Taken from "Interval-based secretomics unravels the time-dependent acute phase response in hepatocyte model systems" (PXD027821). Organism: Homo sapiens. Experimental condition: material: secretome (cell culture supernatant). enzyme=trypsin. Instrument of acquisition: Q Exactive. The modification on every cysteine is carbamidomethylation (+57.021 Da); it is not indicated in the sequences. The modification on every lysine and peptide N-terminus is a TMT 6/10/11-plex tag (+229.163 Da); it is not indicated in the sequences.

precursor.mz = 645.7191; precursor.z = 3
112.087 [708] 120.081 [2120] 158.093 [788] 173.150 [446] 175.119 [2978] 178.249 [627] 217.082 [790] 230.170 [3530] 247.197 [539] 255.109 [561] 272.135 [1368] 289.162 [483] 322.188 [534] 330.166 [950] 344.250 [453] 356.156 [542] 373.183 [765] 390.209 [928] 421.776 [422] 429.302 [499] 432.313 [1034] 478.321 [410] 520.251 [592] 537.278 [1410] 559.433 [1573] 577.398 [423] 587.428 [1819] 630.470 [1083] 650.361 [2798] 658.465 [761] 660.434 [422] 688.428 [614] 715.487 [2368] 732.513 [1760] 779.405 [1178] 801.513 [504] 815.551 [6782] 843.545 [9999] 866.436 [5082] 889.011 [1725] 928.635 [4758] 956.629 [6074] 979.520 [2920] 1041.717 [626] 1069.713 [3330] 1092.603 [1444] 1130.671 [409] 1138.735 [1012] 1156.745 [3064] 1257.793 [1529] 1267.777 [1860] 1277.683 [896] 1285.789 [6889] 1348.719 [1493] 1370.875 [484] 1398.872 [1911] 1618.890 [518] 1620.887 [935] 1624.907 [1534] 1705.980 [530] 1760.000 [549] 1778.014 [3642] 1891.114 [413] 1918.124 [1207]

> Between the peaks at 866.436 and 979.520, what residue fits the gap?
A residue mass of 113.084, that of leucine or isoleucine (L/I), matches the observed gap of 113.084.

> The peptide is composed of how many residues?
Residue count: 13.

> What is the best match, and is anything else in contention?
KAGQLLSELFTNR (prob. 90%); alternatively KAGQLISELFTNR (prob. 5%)
I/L variants: identical fragment masses.

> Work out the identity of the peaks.
843.545 (b4), 1285.789 (b8), 815.551 (a4), 956.629 (b5), 866.436 (y7), 928.635 (a5), 230.170 (cleaved tag), 1069.713 (b6), 1156.745 (b7), 175.119 (y1), 979.520 (y8), 650.361 (y5), 715.487 (b3), 120.081 (imm. F), 1398.872 (b9), 1267.777 (b8-H2O), 587.428 (b1), 559.433 (a1), 1257.793 (a8), 1348.719 (y12), 1092.603 (y9), 537.278 (y4), 272.135 (y2-NH3), 779.405 (y6), 630.470 (a2), 1138.735 (b7-H2O), 330.166 (internal-LSE), 390.209 (y3), 1277.683 (y11), 217.082 (internal-SE), 158.093 (y1-NH3), 373.183 (y3-NH3), 658.465 (b2), 112.087 (imm. R-NH3), 1041.717 (a6), 520.251 (y4-NH3), 1370.875 (a9), 289.162 (y2)

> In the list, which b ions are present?
b1, b2, b3, b4, b5, b6, b7, b8 and b9.

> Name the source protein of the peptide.
Liver carboxylesterase 1 (CES1, P23141), residues 92 to 104; it is shared, with other genes numbering 1.